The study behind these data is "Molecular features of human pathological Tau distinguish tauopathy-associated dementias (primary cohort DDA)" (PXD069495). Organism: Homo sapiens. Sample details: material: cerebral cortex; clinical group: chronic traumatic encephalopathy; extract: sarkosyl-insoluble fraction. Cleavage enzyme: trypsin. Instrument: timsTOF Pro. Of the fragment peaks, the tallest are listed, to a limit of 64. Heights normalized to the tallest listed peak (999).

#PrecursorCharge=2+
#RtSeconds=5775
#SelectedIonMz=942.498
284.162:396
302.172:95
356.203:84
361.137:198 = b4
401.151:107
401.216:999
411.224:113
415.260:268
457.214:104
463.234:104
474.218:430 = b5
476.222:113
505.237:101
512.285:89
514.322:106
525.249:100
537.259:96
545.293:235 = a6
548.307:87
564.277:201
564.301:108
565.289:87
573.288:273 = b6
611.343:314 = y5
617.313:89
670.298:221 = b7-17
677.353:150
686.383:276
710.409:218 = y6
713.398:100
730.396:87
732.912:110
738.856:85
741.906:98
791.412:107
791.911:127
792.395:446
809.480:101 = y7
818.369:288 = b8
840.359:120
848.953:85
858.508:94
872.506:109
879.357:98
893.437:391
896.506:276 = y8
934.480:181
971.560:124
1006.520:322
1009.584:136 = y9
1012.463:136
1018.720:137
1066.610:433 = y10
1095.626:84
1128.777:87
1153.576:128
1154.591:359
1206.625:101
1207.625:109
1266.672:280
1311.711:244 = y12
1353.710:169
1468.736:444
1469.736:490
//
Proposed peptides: {"ASSDLVNMGISVVSYTLK": "99%"}
Elemental formula: C82H138N20O28S
Theoretical neutral mass: 1882.9710 Da
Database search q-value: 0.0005
Protein match: Flotillin-1 (FLOT1, O75955)
Observed mass: 1882.981 Da
Termini: one end was not made by the enzyme
Residues whose order the peaks leave open: A1-D4, N7-M8, S14-K18